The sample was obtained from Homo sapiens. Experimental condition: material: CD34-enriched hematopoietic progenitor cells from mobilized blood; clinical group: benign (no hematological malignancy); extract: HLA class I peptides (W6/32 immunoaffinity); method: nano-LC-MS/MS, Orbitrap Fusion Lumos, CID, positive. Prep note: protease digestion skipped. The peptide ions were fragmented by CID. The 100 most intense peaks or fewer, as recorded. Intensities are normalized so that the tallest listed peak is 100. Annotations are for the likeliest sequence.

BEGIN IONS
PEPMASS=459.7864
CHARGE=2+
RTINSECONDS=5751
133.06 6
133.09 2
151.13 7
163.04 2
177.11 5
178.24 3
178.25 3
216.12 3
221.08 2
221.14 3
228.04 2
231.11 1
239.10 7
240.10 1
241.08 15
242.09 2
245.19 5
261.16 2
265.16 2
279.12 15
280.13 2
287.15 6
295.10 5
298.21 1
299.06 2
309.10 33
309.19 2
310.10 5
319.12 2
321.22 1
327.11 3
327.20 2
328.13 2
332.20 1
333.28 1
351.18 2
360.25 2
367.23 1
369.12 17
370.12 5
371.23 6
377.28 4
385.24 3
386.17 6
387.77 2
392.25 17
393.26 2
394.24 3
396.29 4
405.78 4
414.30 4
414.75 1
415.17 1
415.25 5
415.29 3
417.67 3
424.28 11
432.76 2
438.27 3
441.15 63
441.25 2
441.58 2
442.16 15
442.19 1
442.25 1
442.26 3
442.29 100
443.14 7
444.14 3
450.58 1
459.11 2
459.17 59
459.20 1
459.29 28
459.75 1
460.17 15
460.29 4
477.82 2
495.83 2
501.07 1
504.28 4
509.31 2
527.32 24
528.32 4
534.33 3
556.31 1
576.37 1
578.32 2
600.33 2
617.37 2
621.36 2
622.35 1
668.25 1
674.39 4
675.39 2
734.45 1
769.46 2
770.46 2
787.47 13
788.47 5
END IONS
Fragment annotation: b_6+ = 527.32; y_3+ = 392.25; b_8+ = 787.47; b_8+ iso1 = 788.47; y_2+ = 245.19; b_6+ iso1 = 528.32; b_7+ = 674.39; y_5+ = 534.33; b_5-H2O+ = 438.27; b_4+ = 385.24; b_7+ iso1 = 675.39; b_8-H2O+ = 769.46; y_3+ iso1 = 393.26; b_8-H2O+ iso1 = 770.46; b_6-H2O+ = 509.31; y_6+ = 621.36; b_3+ = 298.21; y_7+ = 734.45
What it could be:
1. ALLSAAFLL (99%)
Mods: none; Formula: C45H75N9O11; Calculated monoisotopic mass: 917.5586 Da; Precursor mass error: -0.4 ppm; Explained intensity: 15%; Cleavages seen: 6 of 8; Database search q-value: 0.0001; Source protein: Thioredoxin-related transmembrane protein 2 (TMX2, Q9Y320); Residues: 30-38